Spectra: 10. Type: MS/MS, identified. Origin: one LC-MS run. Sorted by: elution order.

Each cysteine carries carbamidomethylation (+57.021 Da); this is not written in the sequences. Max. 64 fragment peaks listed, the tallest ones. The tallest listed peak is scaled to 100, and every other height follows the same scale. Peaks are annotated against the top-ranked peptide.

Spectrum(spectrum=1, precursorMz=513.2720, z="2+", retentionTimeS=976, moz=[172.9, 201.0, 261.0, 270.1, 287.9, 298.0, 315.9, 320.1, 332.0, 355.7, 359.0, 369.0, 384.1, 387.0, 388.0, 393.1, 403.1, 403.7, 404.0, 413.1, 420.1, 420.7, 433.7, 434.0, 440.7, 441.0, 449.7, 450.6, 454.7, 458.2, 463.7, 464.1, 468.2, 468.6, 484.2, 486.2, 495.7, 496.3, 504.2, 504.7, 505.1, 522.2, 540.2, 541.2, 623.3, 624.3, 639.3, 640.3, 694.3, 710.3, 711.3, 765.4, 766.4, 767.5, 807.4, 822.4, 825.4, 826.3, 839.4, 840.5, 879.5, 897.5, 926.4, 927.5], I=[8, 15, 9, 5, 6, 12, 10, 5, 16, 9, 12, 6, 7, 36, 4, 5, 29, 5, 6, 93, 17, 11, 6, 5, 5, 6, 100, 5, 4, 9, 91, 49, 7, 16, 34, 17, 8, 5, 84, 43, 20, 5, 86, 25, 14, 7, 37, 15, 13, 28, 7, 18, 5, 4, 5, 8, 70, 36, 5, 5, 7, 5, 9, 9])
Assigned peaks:
* 261.0 = y3+ +GGK
* 332.0 = y4+ +A
* 403.1 = y5+ +A
* 540.2 = y6+ +H
* 639.3 = y7+ +V
* 320.1 = y7++
* 710.3 = y8+ +A
* 355.7 = y8++
* 825.4 = y9+ +D
* 413.1 = y9++
* 926.4 = y10+ +T
* 463.7 = y10++
* 201.0 = b2+ +VT
* 387.0 = b4+ +DA
* 486.2 = b5+ +V
* 623.3 = b6+ +H
* 694.3 = b7+ +A
* 765.4 = b8+ +A
* 822.4 = b9+ +G
* 522.2 = y6-H2O+
* 807.4 = y9-H2O+
* 298.0 = b3-H2O+
* 468.2 = b5-H2O+
* 359.0 = a4+
* 458.2 = a5+
* 504.2 = p-H2O++
* 388.0 = b4+ 13C
* 541.2 = y6+ 13C
* 624.3 = b6+ 13C
* 640.3 = y7+ 13C
* 711.3 = y8+ 13C
* 766.4 = b8+ 13C
* 826.3 = y9+ 13C
Possible identities: {"VTDAVHAAGGK": 0.99}
Error: -0.7 ppm
Matched intensity: 66%

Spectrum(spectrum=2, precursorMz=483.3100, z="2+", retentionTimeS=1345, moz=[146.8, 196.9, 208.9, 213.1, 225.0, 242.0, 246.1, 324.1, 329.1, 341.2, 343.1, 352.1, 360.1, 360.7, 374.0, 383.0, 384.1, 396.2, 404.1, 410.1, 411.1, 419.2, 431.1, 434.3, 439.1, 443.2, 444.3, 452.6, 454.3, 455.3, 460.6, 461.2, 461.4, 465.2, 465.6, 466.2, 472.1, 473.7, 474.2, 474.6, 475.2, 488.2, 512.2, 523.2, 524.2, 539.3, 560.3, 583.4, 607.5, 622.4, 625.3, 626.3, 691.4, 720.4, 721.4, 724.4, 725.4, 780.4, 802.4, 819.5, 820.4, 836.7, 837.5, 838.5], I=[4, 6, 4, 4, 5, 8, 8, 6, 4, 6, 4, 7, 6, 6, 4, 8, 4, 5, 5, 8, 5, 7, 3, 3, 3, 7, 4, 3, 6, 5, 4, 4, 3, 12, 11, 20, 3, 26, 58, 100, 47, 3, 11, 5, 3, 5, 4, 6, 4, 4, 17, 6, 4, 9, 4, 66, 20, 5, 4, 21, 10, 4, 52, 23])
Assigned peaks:
* 246.1 = y2+ +VK
* 383.0 = y3+ +H
* 512.2 = y4+ +E
* 625.3 = y5+ +L
* 724.4 = y6+ +V
* 837.5 = y7+ +L
* 242.0 = b2+ +KL
* 341.2 = b3+ +V
* 454.3 = b4+ +L
* 583.4 = b5+ +E
* 720.4 = b6+ +H
* 819.5 = b7+ +V
* 225.0 = b2-NH3+
* 324.1 = b3-NH3+
* 802.4 = b7-NH3+
* 474.6 = p-H2O++
* 626.3 = y5+ 13C
* 721.4 = b6+ 13C
* 725.4 = y6+ 13C
* 820.4 = b7+ 13C
* 838.5 = y7+ 13C
Possible identities: {"KLVLEHVK": 0.99}
Error: -1.6 ppm
Matched intensity: 54%

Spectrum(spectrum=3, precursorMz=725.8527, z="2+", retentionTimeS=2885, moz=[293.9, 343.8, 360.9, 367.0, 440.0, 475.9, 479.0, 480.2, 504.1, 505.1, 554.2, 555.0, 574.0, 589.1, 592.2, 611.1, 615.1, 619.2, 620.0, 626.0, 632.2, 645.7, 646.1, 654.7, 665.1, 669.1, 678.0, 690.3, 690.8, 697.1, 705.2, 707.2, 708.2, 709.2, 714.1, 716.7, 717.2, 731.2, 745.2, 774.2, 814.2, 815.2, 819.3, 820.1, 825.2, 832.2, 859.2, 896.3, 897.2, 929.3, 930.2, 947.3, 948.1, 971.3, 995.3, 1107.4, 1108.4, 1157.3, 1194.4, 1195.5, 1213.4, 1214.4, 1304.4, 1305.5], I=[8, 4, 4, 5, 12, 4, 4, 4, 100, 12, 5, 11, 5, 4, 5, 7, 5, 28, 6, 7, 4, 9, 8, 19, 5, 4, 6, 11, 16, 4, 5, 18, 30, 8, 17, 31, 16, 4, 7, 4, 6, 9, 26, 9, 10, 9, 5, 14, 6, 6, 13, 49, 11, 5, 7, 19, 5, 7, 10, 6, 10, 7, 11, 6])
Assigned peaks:
* 293.9 = y2+ +FK
* 619.2 = y5+ +DPL
* 819.3 = y7+ +VT
* 947.3 = y8+ +Q
* 1107.4 = y9+ +C
* 554.2 = y9++
* 1194.4 = y10+ +S
* 654.7 = y11++ +N
* 690.3 = y12++ +A
* 632.2 = b6+
* 731.2 = b7+ +V
* 832.2 = b8+ +T
* 1157.3 = b11+ +DPL
* 1304.4 = b12+ +F
* 645.7 = y11-H2O++
* 615.1 = b6-NH3+
* 714.1 = b7-NH3+
* 814.2 = b8-H2O+
* 815.2 = b8-NH3+
* 930.2 = b9-NH3+
* 475.9 = a5+
* 504.1 = y4+ or b5+
* 716.7 = p-H2O++
* 620.0 = y5+ 13C
* 820.1 = y7+ 13C
* 948.1 = y8+ 13C
* 1108.4 = y9+ 13C
* 1195.5 = y10+ 13C
* 1305.5 = b12+ 13C
Possible identities: {"AANSCQVTDPLFK": 0.99}
Error: -0.9 ppm
Matched intensity: 61%

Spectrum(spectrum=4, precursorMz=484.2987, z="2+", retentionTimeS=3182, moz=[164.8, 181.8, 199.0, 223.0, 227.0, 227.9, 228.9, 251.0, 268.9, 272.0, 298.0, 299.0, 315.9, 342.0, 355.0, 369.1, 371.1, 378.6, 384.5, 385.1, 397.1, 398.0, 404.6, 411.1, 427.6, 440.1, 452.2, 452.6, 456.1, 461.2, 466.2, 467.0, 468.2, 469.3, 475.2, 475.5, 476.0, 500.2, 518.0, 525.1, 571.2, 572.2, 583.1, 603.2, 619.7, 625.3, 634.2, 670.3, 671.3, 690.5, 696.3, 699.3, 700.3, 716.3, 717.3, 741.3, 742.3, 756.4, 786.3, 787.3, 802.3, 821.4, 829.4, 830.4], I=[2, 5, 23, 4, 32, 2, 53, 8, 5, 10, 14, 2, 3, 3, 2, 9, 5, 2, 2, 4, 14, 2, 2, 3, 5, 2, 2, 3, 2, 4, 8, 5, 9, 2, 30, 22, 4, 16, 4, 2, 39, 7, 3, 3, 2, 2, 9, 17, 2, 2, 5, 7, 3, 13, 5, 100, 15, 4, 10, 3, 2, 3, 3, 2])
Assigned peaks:
* 272.0 = y2+ +PR
* 385.1 = y3+ +I
* 500.2 = y4+ +D
* 571.2 = y5+ +A
* 670.3 = y6+ +V
* 741.3 = y7+ +A
* 371.1 = y7++
* 427.6 = y8++ +I
* 227.0 = b2+ +II
* 298.0 = b3+ +A
* 397.1 = b4+ +V
* 468.2 = b5+ +A
* 583.1 = b6+ +D
* 696.3 = b7+ +I
* 199.0 = a2+
* 475.2 = p-H2O++
* 398.0 = b4+ 13C
* 469.3 = b5+ 13C
* 572.2 = y5+ 13C
* 671.3 = y6+ 13C
* 742.3 = y7+ 13C
Possible identities: {"IIAVADIPR": 0.99}
Error: -3.5 ppm
Matched intensity: 60%

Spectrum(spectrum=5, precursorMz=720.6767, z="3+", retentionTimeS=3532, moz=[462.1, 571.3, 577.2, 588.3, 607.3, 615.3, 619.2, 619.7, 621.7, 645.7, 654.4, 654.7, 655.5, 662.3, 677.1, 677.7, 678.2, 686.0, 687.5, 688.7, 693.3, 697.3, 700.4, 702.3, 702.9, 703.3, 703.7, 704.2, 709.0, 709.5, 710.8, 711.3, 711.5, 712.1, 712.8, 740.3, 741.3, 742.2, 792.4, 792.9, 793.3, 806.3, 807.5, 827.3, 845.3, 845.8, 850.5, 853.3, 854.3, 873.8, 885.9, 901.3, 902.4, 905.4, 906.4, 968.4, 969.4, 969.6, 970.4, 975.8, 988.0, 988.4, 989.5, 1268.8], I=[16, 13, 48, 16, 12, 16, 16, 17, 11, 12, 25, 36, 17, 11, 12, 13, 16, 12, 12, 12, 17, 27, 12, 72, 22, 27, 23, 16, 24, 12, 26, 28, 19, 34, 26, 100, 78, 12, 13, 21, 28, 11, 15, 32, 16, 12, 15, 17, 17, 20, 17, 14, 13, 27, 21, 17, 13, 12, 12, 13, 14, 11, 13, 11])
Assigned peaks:
* 462.1 = y4+
* 577.2 = y5+ +D
* 740.3 = y6+ +Y
* 853.3 = y7+ +I
* 968.4 = y8+ +D
* 677.7 = y12++
* 806.3 = b8+
* 905.4 = b9+ +V
* 654.7 = b13++
* 710.8 = b14++ +I
* 792.9 = b15++ +Y
* 885.9 = b17++ +DA
* 969.4 = y8+ 13C
Possible identities: {"GEGIQHIAVGTEDIYDATDR": 0.99}
Error: -2.2 ppm
Matched intensity: 27%

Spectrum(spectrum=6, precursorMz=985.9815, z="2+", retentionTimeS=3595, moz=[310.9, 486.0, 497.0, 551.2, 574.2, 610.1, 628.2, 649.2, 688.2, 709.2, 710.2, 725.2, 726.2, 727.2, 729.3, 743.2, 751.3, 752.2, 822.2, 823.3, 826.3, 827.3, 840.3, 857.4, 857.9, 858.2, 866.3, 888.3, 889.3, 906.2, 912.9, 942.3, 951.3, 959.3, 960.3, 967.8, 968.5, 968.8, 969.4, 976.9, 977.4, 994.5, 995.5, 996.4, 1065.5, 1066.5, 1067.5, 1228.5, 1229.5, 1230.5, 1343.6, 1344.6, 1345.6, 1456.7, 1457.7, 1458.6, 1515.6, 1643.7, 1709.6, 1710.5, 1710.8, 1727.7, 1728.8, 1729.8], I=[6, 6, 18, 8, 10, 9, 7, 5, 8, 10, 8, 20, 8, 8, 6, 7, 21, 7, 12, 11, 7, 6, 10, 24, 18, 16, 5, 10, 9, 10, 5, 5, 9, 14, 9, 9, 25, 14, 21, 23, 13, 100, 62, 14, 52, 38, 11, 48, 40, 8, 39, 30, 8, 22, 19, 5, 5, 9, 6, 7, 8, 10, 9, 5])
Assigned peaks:
* 551.2 = y5+
* 826.3 = y7+ +FQ
* 994.5 = y9+ +PA
* 1065.5 = y10+ +A
* 1228.5 = y11+ +Y
* 1343.6 = y12+ +D
* 1456.7 = y13+ +L
* 822.2 = y15++ +GE
* 857.4 = y16++ +A
* 628.2 = b6+
* 743.2 = b7+ +D
* 906.2 = b8+ +Y
* 977.4 = b9+ +A
* 1727.7 = b16+
* 497.0 = b5-H2O+
* 610.1 = b6-H2O+
* 725.2 = b7-H2O+
* 888.3 = b8-H2O+
* 959.3 = b9-H2O+
* 1515.6 = b14-H2O+
* 1709.6 = b16-H2O+
* 1710.8 = b16-NH3+
* 976.9 = p-H2O++
* 995.5 = y9+ 13C
* 1066.5 = y10+ 13C
* 1229.5 = y11+ 13C
* 1344.6 = y12+ 13C
* 1457.7 = y13+ 13C
* 1710.5 = b16-H2O+ 13C
* 1728.8 = b16+ 13C
Possible identities: {"EQAGELDYAPAFQLGHPK": 0.99}
Error: -2.5 ppm
Matched intensity: 67%

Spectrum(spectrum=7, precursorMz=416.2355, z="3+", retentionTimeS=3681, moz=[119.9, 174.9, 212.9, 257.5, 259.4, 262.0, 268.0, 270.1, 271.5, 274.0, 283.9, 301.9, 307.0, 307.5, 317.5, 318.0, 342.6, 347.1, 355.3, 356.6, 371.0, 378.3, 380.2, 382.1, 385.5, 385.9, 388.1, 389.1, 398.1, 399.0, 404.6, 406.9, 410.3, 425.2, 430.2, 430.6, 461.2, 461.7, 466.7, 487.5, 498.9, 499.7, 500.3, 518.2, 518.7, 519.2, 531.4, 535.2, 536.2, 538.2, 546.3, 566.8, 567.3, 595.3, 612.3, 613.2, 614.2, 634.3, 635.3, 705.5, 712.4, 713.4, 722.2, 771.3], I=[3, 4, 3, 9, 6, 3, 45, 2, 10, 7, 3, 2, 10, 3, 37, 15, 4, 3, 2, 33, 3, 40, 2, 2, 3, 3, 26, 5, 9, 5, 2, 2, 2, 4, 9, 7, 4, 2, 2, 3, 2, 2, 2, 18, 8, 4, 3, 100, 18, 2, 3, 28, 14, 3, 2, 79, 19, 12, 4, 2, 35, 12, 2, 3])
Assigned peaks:
* 388.1 = y3+ +RGR
* 535.2 = y4+ +M[Oxidation]
* 268.0 = y4++
* 634.3 = y5+ +V
* 317.5 = y5++
* 705.5 = y6+ +A
* 567.3 = y10++
* 271.5 = b5++
* 613.2 = b6+ +A
* 307.0 = b6++
* 712.4 = b7+ +V
* 356.6 = b7++
* 430.2 = b8++ +M[Oxidation]
* 518.2 = y4-NH3+
* 595.3 = b6-H2O+
* 389.1 = y3+ 13C
* 536.2 = y4+ 13C
* 614.2 = b6+ 13C
* 635.3 = y5+ 13C
* 713.4 = b7+ 13C
Possible identities: {"LDLVTAVM[Oxidation]RGR": 0.95}
Error: -1.3 ppm
Matched intensity: 69%

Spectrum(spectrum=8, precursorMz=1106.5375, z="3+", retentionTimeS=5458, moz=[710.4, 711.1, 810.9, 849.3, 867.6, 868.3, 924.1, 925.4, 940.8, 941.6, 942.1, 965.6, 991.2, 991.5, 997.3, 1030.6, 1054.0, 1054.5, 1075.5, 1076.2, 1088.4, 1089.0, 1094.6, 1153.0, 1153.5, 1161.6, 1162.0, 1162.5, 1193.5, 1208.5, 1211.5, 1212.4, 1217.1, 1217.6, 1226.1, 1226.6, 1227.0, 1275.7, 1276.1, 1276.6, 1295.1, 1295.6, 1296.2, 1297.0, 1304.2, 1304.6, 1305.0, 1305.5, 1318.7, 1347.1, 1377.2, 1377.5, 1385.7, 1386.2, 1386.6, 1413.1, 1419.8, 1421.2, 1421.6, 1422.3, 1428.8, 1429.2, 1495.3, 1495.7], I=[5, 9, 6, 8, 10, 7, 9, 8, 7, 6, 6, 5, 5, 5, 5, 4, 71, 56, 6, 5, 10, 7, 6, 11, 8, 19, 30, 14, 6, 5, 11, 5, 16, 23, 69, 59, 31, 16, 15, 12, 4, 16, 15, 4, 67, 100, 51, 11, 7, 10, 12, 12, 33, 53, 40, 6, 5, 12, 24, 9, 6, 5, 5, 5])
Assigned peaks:
* 925.4 = y8+
* 1419.8 = y13+
* 810.9 = y15++ +NS
* 1054.0 = y19++
* 1162.0 = y21++ +NT
* 1226.1 = y22++ +E
* 1275.7 = y23++ +V
* 1304.6 = y24++ +G
* 1386.2 = y25++ +Y
* 1421.6 = y26++ +A
* 1211.5 = b11+
* 1217.1 = y22-H2O++
* 1193.5 = b11-H2O+
* 867.6 = y16++ or b8+
* 1212.4 = b11+ 13C
Possible identities: {"IDTFAYGVENTPEFLNSPVNAIHQGAEEVR": 0.90}
Error: -2.8 ppm
Matched intensity: 38%

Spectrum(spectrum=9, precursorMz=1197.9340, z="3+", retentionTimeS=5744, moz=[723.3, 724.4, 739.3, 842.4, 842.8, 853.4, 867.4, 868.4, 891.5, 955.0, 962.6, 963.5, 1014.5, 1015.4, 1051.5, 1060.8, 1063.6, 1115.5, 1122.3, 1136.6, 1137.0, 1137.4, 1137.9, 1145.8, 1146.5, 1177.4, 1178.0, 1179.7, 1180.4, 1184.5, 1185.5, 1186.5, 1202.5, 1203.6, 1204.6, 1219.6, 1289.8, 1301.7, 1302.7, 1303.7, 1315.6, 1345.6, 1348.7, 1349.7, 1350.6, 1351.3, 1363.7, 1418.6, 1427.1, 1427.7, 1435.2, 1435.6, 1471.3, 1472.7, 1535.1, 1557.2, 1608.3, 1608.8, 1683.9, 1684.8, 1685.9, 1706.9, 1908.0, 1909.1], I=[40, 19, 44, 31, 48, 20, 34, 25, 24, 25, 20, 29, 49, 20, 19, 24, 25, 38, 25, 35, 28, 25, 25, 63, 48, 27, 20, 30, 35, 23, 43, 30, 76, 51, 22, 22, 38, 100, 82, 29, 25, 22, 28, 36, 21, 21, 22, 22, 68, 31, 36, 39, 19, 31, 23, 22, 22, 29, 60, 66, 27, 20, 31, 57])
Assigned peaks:
* 739.3 = y7+
* 867.4 = y8+ +Q
* 1014.5 = y9+ +F
* 1115.5 = y10+ +T
* 1202.5 = y11+ +S
* 1301.7 = y12+ +V
* 1145.8 = b23++
* 1289.8 = b26++ +VST
* 1427.1 = b28++ +FQ
* 1535.1 = b31++ +GGT
* 1608.3 = b32++ +F
* 1184.5 = y11-H2O+
* 1137.0 = b23-H2O++
* 1418.6 = b28-NH3++ or b28-H2O++
* 868.4 = y8+ 13C
* 1015.4 = y9+ 13C
* 1203.6 = y11+ 13C
* 1302.7 = y12+ 13C
Possible identities: {"RLPVATSPAATGVEGNWSDPNGIVSTFQGGTFTTR": 0.90}
Error: +1.3 ppm
Matched intensity: 37%

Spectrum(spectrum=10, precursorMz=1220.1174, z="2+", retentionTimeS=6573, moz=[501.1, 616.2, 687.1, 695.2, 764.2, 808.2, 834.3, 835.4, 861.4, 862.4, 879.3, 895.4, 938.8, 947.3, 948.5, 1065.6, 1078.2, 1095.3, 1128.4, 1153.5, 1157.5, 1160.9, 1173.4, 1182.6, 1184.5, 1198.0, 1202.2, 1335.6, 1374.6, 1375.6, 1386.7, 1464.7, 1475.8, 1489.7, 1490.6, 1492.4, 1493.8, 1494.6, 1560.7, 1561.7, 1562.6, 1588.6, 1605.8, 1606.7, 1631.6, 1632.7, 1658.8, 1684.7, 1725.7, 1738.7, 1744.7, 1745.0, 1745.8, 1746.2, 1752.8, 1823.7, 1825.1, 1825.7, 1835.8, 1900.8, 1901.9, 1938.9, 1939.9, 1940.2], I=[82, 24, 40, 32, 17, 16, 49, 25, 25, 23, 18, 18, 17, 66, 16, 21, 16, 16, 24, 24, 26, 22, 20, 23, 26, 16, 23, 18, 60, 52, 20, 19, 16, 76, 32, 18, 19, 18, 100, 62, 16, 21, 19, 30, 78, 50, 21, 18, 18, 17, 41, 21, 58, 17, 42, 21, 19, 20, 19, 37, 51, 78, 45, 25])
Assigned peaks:
* 501.1 = y4+
* 616.2 = y5+ +D
* 687.1 = y6+ +A
* 834.3 = y7+ +F
* 947.3 = y8+ +L
* 1157.5 = y10+ +PI
* 1374.6 = y12+ +CG
* 1489.7 = y13+ +D
* 1560.7 = y14+ +A
* 1631.6 = y15+ +A
* 1744.7 = y16+ +L
* 1900.8 = y18+ +GV
* 695.2 = b8+
* 879.3 = b10+ +LA
* 1605.8 = b17+
* 1752.8 = b18+ +F
* 1938.9 = b20+ +AD
* 1825.7 = y17-H2O+
* 861.4 = b10-H2O+
* 1464.7 = a16+
* 835.4 = y7+ 13C
* 948.5 = y8+ 13C
* 1375.6 = y12+ 13C
* 1490.6 = y13+ 13C
* 1561.7 = y14+ 13C
* 1632.7 = y15+ 13C
* 1901.9 = y18+ 13C
* 1939.9 = b20+ 13C
Possible identities: {"SPGIALGVLAADCGPILFADPDNR": 0.99}
Error: -2.5 ppm
Matched intensity: 63%

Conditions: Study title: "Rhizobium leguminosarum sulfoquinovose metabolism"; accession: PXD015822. Biological source: Rhizobium cf. leguminosarum. Whole-cell lysates in SDS buffer, acetone precipitation, urea/thiourea resuspension, TCEP reduction, chloroacetamide alkylation, overnight trypsin digestion, C18 StageTip cleanup; label-free DDA on LTQ Orbitrap Elite. The sample: material: whole cell lysate; treatment: sulfoquinovose. Proteolysis: trypsin. Spectra were acquired by CID fragmentation; the instrument was LTQ Orbitrap Elite. Fragment m/z values are accurate only to about 0.5.